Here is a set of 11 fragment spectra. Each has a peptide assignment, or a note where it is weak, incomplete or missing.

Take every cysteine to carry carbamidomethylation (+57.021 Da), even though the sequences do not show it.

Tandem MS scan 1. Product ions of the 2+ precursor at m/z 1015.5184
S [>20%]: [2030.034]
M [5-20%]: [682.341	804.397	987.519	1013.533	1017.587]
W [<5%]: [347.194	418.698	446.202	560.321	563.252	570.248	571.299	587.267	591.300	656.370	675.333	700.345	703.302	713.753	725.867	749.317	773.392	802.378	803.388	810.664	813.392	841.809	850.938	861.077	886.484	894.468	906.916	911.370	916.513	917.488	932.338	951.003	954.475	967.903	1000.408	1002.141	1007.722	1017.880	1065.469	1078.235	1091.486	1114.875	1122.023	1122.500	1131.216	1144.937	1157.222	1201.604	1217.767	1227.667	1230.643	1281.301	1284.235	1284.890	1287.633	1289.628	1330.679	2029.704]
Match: ELSEQIEK(hib)ALQLEEER
Conf.: 25%
Matched peaks: 2030.034: precursor+; 987.519: y8+; 682.341: b6-H2O+; 803.388: y6+; 587.267: b5+; 700.345: b6+; 1330.679: y10+; 1227.667: b10+; 570.248: b5-NH3+; 951.003: y15++; 850.938: y13++; 675.333: y5+; 894.468: y14++

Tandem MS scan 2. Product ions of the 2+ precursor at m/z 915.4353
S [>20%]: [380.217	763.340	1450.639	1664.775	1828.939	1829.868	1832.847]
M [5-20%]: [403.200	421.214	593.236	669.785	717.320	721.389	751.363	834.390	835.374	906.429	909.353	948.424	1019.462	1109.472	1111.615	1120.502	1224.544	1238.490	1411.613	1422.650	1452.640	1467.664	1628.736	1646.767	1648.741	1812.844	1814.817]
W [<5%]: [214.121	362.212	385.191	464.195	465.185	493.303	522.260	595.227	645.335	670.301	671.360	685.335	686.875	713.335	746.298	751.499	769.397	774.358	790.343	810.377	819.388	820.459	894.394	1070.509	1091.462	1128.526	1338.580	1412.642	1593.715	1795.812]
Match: VYCGHEYTVNNLK(hib)F
Conf.: 90%
Matched peaks: 1664.775: b13+; 380.217: y2+; 1450.639: b12+; 1109.472: b9+; 721.389: y5+; 1646.767: b13-H2O+; 1422.650: a12+; 909.353: b7+; 906.429: precursor-H2O++; 717.320: b12-NH3++; 820.459: y6+; 1091.462: b9-H2O+; 493.303: y3+; 746.298: b6+

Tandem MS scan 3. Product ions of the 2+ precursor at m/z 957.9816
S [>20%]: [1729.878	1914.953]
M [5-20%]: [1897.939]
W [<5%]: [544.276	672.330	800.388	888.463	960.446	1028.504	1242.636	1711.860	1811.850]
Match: GQPGSFVK(hib)EVQQGGPADK
Conf.: 40%
Matched peaks: 1914.953: precursor+; 1729.878: y16+; 672.330: y7+; 800.388: y8+; 1028.504: y10+; 1711.860: y16-H2O+; 544.276: y6+; 1242.636: y11+

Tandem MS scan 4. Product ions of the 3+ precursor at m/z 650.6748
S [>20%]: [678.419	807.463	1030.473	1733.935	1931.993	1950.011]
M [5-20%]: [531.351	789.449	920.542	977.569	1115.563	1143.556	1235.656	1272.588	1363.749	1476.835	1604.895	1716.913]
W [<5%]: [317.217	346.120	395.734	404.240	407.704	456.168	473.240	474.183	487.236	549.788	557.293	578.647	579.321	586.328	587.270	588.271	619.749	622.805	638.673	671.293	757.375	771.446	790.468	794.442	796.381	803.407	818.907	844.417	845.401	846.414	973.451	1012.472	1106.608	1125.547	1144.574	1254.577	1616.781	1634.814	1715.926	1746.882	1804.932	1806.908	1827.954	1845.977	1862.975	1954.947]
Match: SEEQLKEEGIEFK(hib)IGK
Conf.: 90%
Matched peaks: 1950.011: precursor+; 1733.935: y14+; 807.463: y6+; 678.419: y5+; 1030.473: b9+; 1272.588: b11+; 531.351: y4+; 1143.556: b10+; 977.569: y8+; 1716.913: y14-NH3+; 1476.835: y12+; 1604.895: y13+; 1115.563: a10+; 1235.656: y10+; 1363.749: y11+; 920.542: y7+; 789.449: y6-H2O+; 317.217: y3+; 1862.975: y15+; 973.451: b8+; 474.183: b4+; 587.270: b5+; 1125.547: b10-H2O+; 1715.926: y14-H2O+; 794.442: y13-NH3++; 1746.882: b14+; 404.240: y6++; 1106.608: y9+; 1254.577: b11-H2O+; 1616.781: b13-NH3+; 578.647: y14+++

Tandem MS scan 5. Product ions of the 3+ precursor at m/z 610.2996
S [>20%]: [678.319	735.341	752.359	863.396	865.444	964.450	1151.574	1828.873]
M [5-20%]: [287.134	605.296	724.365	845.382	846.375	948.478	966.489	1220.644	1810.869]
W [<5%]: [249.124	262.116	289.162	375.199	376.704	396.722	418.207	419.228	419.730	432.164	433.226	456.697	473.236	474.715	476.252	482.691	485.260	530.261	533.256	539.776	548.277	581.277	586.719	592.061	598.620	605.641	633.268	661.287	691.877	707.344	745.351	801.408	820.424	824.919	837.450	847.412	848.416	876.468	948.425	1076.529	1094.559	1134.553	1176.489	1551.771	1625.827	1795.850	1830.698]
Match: none found

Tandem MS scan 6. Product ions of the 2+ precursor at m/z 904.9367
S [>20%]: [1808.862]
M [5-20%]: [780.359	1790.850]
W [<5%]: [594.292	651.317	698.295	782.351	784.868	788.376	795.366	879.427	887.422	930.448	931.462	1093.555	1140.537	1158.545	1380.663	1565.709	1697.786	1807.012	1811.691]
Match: LEADGTEK(hib)VEGSMTQK
Conf.: 40%
Matched peaks: 1808.862: precursor+; 780.359: y7+; 651.317: y6+; 879.427: y8+; 594.292: y5+; 930.448: b8+; 1158.545: b10+; 1380.663: y12+; 1093.555: y9+; 1140.537: b10-H2O+; 698.295: b7-H2O+

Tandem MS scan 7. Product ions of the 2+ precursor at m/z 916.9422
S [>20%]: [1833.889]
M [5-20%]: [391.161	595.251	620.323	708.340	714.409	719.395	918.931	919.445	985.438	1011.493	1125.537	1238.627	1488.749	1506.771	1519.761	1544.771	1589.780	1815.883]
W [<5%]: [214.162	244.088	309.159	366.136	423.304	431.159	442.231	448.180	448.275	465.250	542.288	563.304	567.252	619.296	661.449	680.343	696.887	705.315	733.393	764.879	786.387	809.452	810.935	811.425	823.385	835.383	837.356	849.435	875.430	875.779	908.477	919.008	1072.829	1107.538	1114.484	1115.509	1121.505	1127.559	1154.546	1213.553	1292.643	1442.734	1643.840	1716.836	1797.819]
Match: DQFGFINYEVGDSK(hib)K
Conf.: 85%
Competing matches: DQFGFINYEVGDSKK(hib) (prob. 5%)
The fragments leave the site open.
Matched peaks (first sequence): 620.323: y5+; 1589.780: y13+; 1125.537: y9+; 595.251: b5+; 1238.627: y10+; 719.395: y6+; 708.340: b6+; 1011.493: y8+; 985.438: b8+; 391.161: b3+; 1442.734: y12+; 567.252: a5+; 431.159: b4-NH3+; 563.304: y4+; 835.383: b14-NH3++; 448.180: b4+; 244.088: b2+; 786.387: y13-H2O++; 680.343: a6+; 1114.484: b9+; 1213.553: b10+; 1107.538: y9-H2O+; 448.275: y3+; 465.250: internal FGFI

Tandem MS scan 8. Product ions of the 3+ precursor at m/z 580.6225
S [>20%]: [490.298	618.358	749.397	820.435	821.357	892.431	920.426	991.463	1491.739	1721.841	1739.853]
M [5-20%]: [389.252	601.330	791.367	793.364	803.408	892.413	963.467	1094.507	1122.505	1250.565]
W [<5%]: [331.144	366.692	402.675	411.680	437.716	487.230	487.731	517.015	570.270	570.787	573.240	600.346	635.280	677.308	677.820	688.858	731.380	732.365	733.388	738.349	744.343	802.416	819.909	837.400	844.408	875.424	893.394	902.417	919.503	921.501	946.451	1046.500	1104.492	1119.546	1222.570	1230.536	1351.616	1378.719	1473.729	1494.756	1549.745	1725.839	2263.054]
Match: no reliable match

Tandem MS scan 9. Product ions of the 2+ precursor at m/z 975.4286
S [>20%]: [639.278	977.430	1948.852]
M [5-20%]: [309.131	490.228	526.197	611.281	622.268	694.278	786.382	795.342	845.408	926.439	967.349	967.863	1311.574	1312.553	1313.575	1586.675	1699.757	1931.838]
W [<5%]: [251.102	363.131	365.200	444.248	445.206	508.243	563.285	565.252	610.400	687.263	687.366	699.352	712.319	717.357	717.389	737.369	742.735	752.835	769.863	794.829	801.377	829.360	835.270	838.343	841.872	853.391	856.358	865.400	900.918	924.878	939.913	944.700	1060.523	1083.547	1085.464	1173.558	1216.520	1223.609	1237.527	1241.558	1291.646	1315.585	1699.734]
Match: SYLSGMPECKFGMNDK(hib)
Conf.: 35%
Matched peaks: 639.278: b6+; 1311.574: y10+; 1586.675: y13+; 490.228: b5-H2O+; 1699.757: y14+; 841.872: y14-NH3++; 508.243: b5+; 1085.464: y8+; 251.102: b2+

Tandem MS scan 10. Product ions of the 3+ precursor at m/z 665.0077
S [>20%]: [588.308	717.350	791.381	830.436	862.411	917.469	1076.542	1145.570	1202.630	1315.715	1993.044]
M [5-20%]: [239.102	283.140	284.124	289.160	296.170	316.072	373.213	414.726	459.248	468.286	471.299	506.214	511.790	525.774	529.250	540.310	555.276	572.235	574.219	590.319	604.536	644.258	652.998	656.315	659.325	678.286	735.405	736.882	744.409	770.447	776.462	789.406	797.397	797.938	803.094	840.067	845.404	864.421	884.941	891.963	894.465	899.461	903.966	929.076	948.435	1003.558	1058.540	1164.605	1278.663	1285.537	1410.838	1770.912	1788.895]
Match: STSETTALAK(hib)SLEDALNR
Conf.: 90%
Matched peaks: 717.350: y6+; 917.469: y8+; 1202.630: y10+; 588.308: y5+; 1145.570: b11-H2O+; 862.411: b9+; 1076.542: b10+; 1315.715: y11+; 791.381: b8+; 830.436: y7+; 894.465: y16-NH3++; 678.286: b7+; 1058.540: b10-H2O+; 506.214: b5+; 899.461: y8-H2O+; 659.325: precursor-NH3+++; 289.160: y2+; 744.409: y13++; 735.405: y13-H2O++

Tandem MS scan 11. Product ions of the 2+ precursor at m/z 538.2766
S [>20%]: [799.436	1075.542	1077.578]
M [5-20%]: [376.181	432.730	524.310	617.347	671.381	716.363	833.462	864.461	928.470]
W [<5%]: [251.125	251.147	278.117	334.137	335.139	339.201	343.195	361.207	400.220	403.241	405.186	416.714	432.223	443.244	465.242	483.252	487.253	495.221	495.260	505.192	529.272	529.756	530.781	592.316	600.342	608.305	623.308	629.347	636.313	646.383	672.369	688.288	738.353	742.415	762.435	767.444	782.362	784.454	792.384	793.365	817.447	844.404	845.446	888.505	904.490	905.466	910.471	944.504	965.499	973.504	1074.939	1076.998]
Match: FEGAFK(hib)YK
Conf.: 60%
Competing matches: FEGAFKYK(hib) (prob. 30%)
The fragments leave the site open.
Matched peaks (first sequence): 799.436: y6+; 1075.542: precursor+; 928.470: y7+; 671.381: y4+; 524.310: y3+; 529.756: precursor-NH3++; 529.272: precursor-H2O++; 910.471: y7-H2O+; 742.415: y5+; 334.137: b3+; 400.220: y6++

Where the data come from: Species of origin: Mus musculus. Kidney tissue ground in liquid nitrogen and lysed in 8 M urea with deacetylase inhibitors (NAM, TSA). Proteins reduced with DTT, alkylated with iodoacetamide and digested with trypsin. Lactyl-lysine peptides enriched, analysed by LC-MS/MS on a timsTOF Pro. Proteins were digested with trypsin. MS/MS acquired on timsTOF Pro. Fragment peaks have been charge-reduced to 1+ wherever their charge could be determined.